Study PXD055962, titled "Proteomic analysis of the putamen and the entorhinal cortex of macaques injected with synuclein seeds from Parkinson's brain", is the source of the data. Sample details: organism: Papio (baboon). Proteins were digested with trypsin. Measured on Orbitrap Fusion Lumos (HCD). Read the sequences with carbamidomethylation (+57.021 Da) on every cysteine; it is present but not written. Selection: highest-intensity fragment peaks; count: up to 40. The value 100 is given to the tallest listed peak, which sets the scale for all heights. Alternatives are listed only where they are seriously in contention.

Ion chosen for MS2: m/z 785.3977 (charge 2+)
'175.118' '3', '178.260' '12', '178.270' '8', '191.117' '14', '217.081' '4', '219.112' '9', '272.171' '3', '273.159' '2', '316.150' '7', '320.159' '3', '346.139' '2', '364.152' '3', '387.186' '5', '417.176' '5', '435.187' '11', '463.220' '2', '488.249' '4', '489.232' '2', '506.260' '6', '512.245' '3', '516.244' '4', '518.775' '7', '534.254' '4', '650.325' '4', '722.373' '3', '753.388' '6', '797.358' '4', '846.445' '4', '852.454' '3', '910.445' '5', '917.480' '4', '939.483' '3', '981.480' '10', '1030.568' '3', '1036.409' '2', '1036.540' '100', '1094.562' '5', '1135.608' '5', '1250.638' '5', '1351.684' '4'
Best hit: AFTDVPSVQIYSSR (99%)
Calculated mass: 1568.7835 Da
Mass error: -1.7 ppm
Bonds covered: 9 of 13
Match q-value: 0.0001
Protein match: CLIP-associating protein 1 (CLASP2, A0A2I3MS40)
Assignments:
175.118: y1
512.245: y4
753.388: y6
852.454: y7
939.483: y8
1036.540: y9
518.775: y9++
1135.608: y10
1250.638: y11
1351.684: y12
219.112: b2
320.159: b3
435.187: b4
534.254: b5
417.176: b4-H2O
516.244: b5-H2O
191.117: a2
506.260: a5
217.081: int TD
316.150: int TDV
346.139: int FTD-H2O
364.152: int FTD
463.220: int FTDV